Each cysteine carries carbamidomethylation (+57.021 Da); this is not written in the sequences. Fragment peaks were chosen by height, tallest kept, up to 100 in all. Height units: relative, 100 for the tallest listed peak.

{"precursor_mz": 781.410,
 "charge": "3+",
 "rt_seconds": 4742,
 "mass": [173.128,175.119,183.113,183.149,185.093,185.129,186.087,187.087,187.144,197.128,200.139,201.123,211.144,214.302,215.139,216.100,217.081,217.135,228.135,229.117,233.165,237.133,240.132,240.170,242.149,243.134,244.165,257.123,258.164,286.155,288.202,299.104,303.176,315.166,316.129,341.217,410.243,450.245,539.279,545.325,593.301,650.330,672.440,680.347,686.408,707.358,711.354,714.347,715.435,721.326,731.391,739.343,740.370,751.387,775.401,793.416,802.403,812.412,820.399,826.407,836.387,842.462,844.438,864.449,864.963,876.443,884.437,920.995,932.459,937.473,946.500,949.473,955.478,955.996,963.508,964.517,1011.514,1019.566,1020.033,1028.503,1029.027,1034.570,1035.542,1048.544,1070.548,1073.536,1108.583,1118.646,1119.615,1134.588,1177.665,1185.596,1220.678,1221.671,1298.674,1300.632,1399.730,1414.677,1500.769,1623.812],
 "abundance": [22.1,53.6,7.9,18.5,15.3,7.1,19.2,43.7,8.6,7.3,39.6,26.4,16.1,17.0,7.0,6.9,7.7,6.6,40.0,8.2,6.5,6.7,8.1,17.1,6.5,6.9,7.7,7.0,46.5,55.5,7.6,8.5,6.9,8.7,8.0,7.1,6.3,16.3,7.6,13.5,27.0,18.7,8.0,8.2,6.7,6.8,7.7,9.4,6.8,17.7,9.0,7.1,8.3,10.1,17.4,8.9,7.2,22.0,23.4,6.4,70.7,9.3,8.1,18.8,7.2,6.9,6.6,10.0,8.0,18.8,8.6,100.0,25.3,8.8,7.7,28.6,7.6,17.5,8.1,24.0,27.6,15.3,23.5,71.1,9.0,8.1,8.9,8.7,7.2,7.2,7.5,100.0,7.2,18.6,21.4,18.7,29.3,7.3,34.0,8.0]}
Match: VWESINLTTLHVIGEAEFQR
Estimated probability: 99%
Modifications: none; Monoisotopic mass: 2341.2066 Da; Intensity explained: 58%; Bonds covered: 15 of 19; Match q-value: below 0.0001; Organism: Dreissena polymorpha; Observed mass: 2341.208 Da; Order taken from the database: V1-W2, N6-L7, G14-E15, A16-E17
Peak labels:
* 949.473 = y8
* 1185.596 = y10
* 1048.544 = y9
* 836.387 = y7
* 286.155 = b2
* 175.119 = y1
* 258.164 = a2
* 228.135 = int(IN)
* 200.139 = int(IN-CO)
* 1500.769 = y13
* 1399.730 = y12
* 964.517 = y17++
* 1029.027 = y18++
* 593.301 = y10++
* 201.123 = int(SI)
* 173.128 = int(SI-CO)
* 1298.674 = y11
* 864.449 = y15++
* 650.330 = y5
* 775.401 = precursor-H2O+++
* 450.245 = y3
* 920.995 = y16++
* 955.996 = y17-NH3++
* 315.166 = int(SIN)
* 187.144 = int(LT-CO)
* 1020.033 = y18-H2O++
* 932.459 = y8-NH3
* 316.129 = int(WE)
* 183.113 = int(SI-H2O)
* 711.354 = b6-H2O
* 217.081 = int(ES)
* 1011.514 = b18-H2O++
* 197.128 = int(LT-H2O)
* 341.217 = int(INL)
* 215.139 = int(LT)
* 303.176 = y2
* 237.133 = int(HV)

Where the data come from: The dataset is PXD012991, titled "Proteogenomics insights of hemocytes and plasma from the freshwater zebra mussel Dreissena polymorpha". Sample organism: Dreissena polymorpha. Proteins were cut into peptides with trypsin. Mass spectrometer used: Q Exactive.